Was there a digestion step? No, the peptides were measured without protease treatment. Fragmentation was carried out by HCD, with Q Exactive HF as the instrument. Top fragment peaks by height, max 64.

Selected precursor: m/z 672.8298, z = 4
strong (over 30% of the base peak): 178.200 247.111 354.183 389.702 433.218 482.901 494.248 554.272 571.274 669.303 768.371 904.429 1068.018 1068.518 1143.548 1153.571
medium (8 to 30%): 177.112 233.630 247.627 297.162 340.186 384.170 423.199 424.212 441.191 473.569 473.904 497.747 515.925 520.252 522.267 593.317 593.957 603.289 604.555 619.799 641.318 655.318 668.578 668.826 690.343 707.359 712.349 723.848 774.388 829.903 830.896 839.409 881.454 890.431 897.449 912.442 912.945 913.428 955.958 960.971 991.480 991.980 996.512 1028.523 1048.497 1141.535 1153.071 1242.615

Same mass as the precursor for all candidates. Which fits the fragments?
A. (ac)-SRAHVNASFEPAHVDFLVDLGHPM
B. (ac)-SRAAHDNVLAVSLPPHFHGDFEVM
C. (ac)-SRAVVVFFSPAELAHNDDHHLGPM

A ((ac)-SRAHVNASFEPAHVDFLVDLGHPM).

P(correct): 0.99
Annotation: {"y2": 247.111, "y3": 384.170, "y4": 441.191, "y5": 554.272, "y6": 669.303, "y7": 768.371, "y8": 881.454, "y9": 1028.523, "y10": 1143.548, "y11": 1242.615, "y12²⁺": 690.343, "y14²⁺": 774.388, "y16²⁺": 912.442, "y17²⁺": 955.958, "y18²⁺": 991.480, "y19²⁺": 1048.497, "b4": 494.248, "b4²⁺": 247.627, "b5": 593.317, "b5²⁺": 297.162, "b6": 707.359, "b6²⁺": 354.183, "b7²⁺": 389.702, "b8²⁺": 433.218, "b10": 1141.535, "b10²⁺": 571.274, "b11²⁺": 619.799, "b12²⁺": 655.318, "b13²⁺": 723.848, "b13³⁺": 482.901, "b14³⁺": 515.925, "b15²⁺": 830.896, "b16²⁺": 904.429, "b16³⁺": 603.289, "b17²⁺": 960.971, "b19²⁺": 1068.018, "b19³⁺": 712.349, "b21²⁺": 1153.071, "y15-H2O²⁺": 829.903, "b8-H2O²⁺": 424.212, "b9-H2O²⁺": 497.747, "prec-NH3⁴⁺": 668.578, "int. AHVD": 423.199, "int. PAHVD": 520.252, "prec-NH3⁴⁺ iso1": 668.826, "y16²⁺ iso1": 912.945, "y18²⁺ iso1": 991.980, "b19²⁺ iso1": 1068.518, "b21²⁺ iso1": 1153.571}